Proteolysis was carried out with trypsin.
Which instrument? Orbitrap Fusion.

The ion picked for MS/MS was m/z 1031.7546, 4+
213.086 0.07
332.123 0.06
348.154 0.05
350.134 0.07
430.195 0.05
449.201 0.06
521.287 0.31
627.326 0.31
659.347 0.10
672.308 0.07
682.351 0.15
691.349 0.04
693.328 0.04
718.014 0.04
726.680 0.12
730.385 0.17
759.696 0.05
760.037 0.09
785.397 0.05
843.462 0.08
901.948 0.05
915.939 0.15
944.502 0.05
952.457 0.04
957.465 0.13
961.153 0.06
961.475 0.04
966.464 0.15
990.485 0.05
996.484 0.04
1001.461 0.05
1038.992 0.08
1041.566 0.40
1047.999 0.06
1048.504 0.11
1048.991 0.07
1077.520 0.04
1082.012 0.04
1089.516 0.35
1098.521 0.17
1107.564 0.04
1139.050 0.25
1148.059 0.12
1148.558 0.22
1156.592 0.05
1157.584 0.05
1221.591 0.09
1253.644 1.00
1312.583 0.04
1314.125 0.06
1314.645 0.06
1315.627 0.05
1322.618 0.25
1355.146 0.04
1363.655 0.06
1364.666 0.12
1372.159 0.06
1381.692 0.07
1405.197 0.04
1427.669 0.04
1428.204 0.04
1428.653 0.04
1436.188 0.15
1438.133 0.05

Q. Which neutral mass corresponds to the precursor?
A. First m/z − 1.00728, then × 4: 4122.989 Da.

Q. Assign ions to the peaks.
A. 659.347 y7, 730.385 y8 +A, 843.462 y9 +L, 944.502 y10 +T, 1041.566 y11 +P, 521.287 y11^2+, 1156.592 y12 +D, 1253.644 y13 +P, 627.326 y13^2+, 1381.692 y14 +Q, 691.349 y14^2+, 1427.669 y27^2+, 672.308 b6, 785.397 b7 +I, 1001.461 b9 +TD, 1157.584 b10 +R, 915.939 b16^2+, 966.464 b17^2+ +T, 1047.999 b18^2+ +Y, 1098.521 b19^2+ +T, 1148.059 b20^2+ +V, 1221.591 b21^2+ +F, 1322.618 b23^2+ +SD, 1372.159 b24^2+ +V, 1436.188 b25^2+ +Q, 1364.666 y14-NH3, 682.351 y14-H2O^2+, 957.465 b17-H2O^2+, 1038.992 b18-H2O^2+, 1089.516 b19-H2O^2+, 1139.050 b20-H2O^2+, 1314.125 b23-NH3^2+, 1363.655 b24-NH3^2+, 213.086 internal-PD, 332.123 internal-FSD-H2O, 350.134 internal-FSD, 430.195 internal-SDVQ, 449.201 internal-VFSD, 1048.504 b18^2+ isotope, 1148.558 b20^2+ isotope

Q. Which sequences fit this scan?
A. NGYTHVITDRLNEM[Oxidation]GLTYTVFSDVQPDPTLANAQAGAK
Confidence in the match: high, 99%

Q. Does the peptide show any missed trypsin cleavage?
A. 1, C-terminal to R10.

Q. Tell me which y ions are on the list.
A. y7, y8, y9, y10, y11, y12, y13, y14 and y27.